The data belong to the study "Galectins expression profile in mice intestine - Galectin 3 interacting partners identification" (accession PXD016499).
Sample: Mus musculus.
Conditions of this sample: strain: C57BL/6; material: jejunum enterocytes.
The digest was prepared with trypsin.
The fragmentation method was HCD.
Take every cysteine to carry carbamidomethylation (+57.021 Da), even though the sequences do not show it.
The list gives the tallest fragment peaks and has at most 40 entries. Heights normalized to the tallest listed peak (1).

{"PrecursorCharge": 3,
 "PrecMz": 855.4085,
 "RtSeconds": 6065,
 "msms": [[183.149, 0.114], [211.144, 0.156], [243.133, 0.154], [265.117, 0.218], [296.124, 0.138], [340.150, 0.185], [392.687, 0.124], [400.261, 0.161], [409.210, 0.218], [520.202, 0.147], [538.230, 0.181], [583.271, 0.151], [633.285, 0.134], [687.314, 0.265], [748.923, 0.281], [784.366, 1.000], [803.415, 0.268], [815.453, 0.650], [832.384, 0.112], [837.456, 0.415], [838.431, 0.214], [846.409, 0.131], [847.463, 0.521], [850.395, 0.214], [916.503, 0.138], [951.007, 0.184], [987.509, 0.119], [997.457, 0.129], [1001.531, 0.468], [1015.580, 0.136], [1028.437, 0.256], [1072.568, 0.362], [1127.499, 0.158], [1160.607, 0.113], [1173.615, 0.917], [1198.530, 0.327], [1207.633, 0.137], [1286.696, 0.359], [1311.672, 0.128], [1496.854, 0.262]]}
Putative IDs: unidentified